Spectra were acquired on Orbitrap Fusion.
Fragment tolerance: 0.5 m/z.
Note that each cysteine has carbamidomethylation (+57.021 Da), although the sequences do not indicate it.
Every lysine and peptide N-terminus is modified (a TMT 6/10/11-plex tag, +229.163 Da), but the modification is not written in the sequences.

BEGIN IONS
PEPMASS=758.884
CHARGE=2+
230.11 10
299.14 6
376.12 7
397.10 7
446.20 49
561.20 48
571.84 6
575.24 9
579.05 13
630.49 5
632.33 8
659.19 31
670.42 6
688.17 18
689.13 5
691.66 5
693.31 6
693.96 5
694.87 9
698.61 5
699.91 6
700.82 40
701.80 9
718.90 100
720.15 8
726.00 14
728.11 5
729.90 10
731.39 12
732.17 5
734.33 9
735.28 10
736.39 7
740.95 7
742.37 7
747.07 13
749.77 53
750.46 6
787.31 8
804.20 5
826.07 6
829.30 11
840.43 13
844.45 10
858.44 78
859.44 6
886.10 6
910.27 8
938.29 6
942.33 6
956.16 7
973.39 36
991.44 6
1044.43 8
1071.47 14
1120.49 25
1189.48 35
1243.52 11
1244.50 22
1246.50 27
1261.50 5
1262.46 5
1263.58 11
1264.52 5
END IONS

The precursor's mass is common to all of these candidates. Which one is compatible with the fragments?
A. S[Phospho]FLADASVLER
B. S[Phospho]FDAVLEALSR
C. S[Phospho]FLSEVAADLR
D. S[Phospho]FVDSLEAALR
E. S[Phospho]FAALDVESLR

Option B. Number of matched b and y ions: 5 for A, 14 for B, 4 for C, 4 for D and 4 for E.

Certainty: 99%
Fragment matches: 575.24 [y5]; 787.31 [y7]; 858.44 [y8]; 973.39 [y9]; 1120.49 [y10]; 397.10 [b1]; 659.19 [b3]; 829.30 [b5]; 942.33 [b6]; 1071.47 [b7]; 670.42 [y6-18]; 840.43 [y8-18]; 561.20 [b3-98]; 632.33 [b4-98]; 731.39 [b5-98]; 844.45 [b6-98]; 1044.43 [b8-98]; 1244.50 [b10-98]; 446.20 [y4 or b2-98]; 749.77 [p-18^2]; 859.44 [y8 iso1]